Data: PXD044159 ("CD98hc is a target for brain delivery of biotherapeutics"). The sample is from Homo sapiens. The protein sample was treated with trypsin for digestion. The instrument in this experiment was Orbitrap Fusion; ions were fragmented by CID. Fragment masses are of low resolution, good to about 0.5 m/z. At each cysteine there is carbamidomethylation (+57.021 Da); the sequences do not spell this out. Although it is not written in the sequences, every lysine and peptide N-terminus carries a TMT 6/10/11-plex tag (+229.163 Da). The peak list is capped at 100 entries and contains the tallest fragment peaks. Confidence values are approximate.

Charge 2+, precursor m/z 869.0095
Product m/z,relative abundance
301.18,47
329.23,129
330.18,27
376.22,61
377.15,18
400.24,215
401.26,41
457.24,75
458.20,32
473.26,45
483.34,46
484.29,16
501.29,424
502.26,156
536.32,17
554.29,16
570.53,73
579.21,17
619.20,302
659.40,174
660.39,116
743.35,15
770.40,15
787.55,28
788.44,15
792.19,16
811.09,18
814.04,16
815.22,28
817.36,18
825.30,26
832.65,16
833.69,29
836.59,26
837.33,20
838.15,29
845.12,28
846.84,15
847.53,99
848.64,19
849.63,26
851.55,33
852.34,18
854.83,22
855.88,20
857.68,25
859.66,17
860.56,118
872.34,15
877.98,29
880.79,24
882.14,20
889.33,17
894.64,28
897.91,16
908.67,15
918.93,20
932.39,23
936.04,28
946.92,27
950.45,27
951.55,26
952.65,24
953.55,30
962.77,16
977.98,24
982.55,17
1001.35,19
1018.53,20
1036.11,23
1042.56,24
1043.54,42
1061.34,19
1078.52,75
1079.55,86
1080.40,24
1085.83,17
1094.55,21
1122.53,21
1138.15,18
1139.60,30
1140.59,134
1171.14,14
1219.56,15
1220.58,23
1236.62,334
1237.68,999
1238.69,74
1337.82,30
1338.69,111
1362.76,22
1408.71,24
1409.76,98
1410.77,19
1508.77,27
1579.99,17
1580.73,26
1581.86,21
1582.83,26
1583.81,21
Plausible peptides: {"VATPPPSAQPWK": "very strong, 99%"}
Monoisotopic mass: 1736.0027 Da
Precursor mass error: +1.0 ppm
Share of listed intensity explained: 40%
Backbone bonds with an ion: 8 of 11
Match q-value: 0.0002
Organism: Homo sapiens
Measured neutral mass: 1736.004 Da
Order not shown by the fragments: P6-A8, P10-W11
What each peak is: 501.29 b3, 1236.62 y9, 619.20 y9^2, 400.24 b2, 659.40 y3, 502.26 b3 iso1, 329.23 b1, 1078.52 b9, 376.22 y1, 301.18 a1, 483.34 b3-18, 401.26 b2 iso1, 851.55 a7, 1139.60 y8, 1337.82 y10, 787.55 y4, 950.45 b8, 1042.56 y7, 1408.71 y11, 1122.53 y8-17, 377.15 y1 iso1, 484.29 b3-18 iso1, 788.44 y4 iso1